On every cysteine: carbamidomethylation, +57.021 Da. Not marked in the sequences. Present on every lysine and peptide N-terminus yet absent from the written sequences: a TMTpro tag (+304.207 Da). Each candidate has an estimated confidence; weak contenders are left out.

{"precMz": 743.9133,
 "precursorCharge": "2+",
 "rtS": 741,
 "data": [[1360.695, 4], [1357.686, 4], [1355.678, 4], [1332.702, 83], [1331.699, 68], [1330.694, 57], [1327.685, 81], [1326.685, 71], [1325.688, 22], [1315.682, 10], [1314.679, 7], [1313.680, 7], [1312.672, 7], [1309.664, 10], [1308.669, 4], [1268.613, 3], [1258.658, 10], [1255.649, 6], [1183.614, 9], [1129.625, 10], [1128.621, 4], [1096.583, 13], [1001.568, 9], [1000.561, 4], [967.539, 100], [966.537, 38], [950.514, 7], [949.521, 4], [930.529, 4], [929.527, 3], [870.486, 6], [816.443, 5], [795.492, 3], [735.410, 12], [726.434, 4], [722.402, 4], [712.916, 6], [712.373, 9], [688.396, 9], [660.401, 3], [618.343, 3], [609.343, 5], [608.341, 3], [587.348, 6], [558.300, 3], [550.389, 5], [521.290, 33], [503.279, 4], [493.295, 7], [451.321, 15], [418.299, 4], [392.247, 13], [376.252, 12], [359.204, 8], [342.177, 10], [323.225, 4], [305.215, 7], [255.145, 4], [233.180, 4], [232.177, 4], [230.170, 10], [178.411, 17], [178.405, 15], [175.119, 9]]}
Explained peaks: 175.119 -> y(1) +R, 359.204 -> y(3) +PS, 558.300 -> y(5) +AQ, 966.537 -> y(9), 392.247 -> b(1) +S, 521.290 -> b(2) +E, 618.343 -> b(3) +P, 816.443 -> b(5) +PT, 929.527 -> b(6) +L, 1000.561 -> b(7) +A, 1128.621 -> b(8) +Q, 342.177 -> y(3)-NH3, 503.279 -> b(2)-H2O, 493.295 -> a(2), 305.215 -> intact tag
Possible sequences:
* SEPPTLAQPSR [99%]
Modifications: only the fixed ones; Calculated mass: 1485.8112 Da; Bond coverage: 8 of 10; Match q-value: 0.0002; Protein match: STE20-like serine/threonine-protein kinase (SLK, Q9H2G2); Position in protein: 250-260; Organism: Homo sapiens; Stretches of unproven order: P4-T5, P9-S10

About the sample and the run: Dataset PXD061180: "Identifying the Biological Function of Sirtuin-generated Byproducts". Material from Homo sapiens was analysed. Sample conditions: strain: HCT116; material: cell lysate; extract: soluble fraction after 48-58 °C heat gradient; multiplexed treatments: water control, O-acetyl-ADP-ribose, ADP-ribose, nicotinamide, NAD, AMP (1 mM each). Proteolysis was carried out with trypsin. Note that the data were acquired on Orbitrap Fusion Lumos with HCD fragmentation.